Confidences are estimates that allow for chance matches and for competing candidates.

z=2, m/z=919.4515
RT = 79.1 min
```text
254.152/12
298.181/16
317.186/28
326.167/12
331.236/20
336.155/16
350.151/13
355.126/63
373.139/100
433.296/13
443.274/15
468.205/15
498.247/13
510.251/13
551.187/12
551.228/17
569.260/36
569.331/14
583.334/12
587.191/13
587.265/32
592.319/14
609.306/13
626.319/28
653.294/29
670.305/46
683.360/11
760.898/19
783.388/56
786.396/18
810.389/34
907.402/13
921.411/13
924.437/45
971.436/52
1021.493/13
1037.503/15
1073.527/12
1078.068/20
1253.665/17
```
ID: [Formyl]-GTGELTTLLNSMC[Carbamidomethyl]TAIK, low
Neutral mass: 1836.888 Da
Explained peaks: 373.139 = b4 | 355.126 = b4-H2O | 783.388 = b8-H2O | 670.305 = b7-H2O | 924.437 = y8 | 569.260 = b6-H2O | 810.389 = y7 | 587.265 = b6 | 626.319 = y11 2+ | 331.236 = y3 | 468.205 = b5-H2O | 1037.503 = y9 | 592.319 = y5 | 907.402 = y8-NH3 | 510.251 = y9-H2O 2+

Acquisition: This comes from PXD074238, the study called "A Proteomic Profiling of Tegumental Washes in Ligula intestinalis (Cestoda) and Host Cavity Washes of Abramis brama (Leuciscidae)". Sample conditions: extract: PBS wash with protease inhibitors. Proteolytic enzyme: trypsin. Acquisition instrument: timsTOF Pro.